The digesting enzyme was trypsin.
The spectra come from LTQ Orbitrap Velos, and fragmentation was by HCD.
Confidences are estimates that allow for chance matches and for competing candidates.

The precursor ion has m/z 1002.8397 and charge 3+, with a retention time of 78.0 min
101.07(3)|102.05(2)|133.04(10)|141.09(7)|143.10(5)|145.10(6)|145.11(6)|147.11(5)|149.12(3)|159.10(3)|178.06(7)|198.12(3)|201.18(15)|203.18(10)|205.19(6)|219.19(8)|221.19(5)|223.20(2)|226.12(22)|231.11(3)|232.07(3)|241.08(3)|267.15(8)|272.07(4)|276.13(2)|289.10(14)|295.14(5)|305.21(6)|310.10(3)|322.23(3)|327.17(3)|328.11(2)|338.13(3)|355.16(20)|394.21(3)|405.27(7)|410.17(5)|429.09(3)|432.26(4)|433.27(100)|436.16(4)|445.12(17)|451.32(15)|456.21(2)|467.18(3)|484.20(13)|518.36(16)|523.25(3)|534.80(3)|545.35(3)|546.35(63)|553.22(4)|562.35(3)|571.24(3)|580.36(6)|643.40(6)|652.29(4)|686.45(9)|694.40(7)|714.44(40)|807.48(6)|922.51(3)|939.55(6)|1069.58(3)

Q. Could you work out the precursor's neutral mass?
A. Result 3005.497 Da; calc: (m/z − 1.00728) × 3.

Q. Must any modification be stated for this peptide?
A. Yes, the following: an iTRAQ 8-plex tag on the N-terminus, carbamidomethylation on C11 and an iTRAQ 8-plex tag on K20.

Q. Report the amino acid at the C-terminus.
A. Lysine, i.e. K.

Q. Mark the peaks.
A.
y1	451.32
y2	580.36
y3	694.40
y4	807.48
y5	922.51
y6	1069.58
b1	433.27
b2	546.35
b3	643.40
b4	714.44
b6	939.55
y2-H2O	562.35
a1	405.27
a2	518.36
a4	686.45
int(PQ-CO)	198.12
int(PQ)	226.12
int(AC(+57.02))	232.07
int(FF-CO)	267.15
int(QF)	276.13
int(C(+57.02)Q)	289.10
int(FF)	295.14
int(PQE)	355.16
int(PAPQ)	394.21
int(FFD)	410.17
int(C(+57.02)QF)	436.16
int(PQEE)	484.20
int(FFDL)	523.25
int(PQEES)	571.24
int(PAPQEE)	652.29
immonium Q	101.07
immonium E	102.05
immonium C(cam)	133.04
tag ion	305.21

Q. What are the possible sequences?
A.
* (+304.21)-QIPAPQEESAC(+57.02)QFFFDLNEK(+304.21) | 0.99